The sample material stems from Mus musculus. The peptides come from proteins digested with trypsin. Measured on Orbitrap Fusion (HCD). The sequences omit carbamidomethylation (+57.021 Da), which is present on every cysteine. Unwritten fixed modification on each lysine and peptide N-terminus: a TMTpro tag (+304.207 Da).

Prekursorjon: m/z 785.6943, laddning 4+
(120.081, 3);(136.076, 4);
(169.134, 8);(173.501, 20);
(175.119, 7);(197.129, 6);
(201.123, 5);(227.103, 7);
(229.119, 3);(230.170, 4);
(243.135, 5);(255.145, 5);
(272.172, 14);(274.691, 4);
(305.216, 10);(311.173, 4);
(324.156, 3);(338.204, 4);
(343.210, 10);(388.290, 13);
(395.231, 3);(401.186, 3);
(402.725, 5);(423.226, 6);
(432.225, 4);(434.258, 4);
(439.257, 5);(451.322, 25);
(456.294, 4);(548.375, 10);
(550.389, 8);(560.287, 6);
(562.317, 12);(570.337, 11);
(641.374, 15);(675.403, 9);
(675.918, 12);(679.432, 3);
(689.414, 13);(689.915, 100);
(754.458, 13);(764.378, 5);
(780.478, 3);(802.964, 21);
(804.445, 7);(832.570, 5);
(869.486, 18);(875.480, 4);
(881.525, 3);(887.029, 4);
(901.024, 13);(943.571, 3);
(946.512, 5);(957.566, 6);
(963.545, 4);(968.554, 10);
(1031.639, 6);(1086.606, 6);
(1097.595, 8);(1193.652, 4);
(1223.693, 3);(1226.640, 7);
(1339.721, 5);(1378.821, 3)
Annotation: 175.119 y1 | 272.172 y2 | 343.210 y3 | 456.294 y4 | 570.337 y5 | 641.374 y6 | 754.458 y7 | 869.486 y8 | 968.554 y9 | 1097.595 y10 | 1226.640 y11 | 1339.721 y12 | 434.258 b1 | 562.317 b2 | 675.403 b3 | 804.445 b4 | 875.480 b5 | 946.512 b6 | 1378.821 b7 | 689.915 b7++ | 802.964 b9++ | 901.024 b11++ | 957.566 b12++ | 1086.606 b14++ | 1193.652 b16++ | 255.145 y2-NH3 | 169.134 int PV-CO | 197.129 int PV | 201.123 int EV-CO | 227.103 int PE | 229.119 int EV | 243.135 int LE | 324.156 int PEP | 423.226 int PEPV | 439.257 int EPVI | 305.216 whole tag
Leading candidate: EQLEAAKPEPVIEEVDLANLAPR, probability 99%
Modified residues: only the fixed ones; Error: +1.9 ppm; Bond coverage: 20 of 22; Protein's organism: Mus musculus; Measured neutral mass: 3138.748 Da; Residues whose order the peaks leave open: P8-E9, P10-V11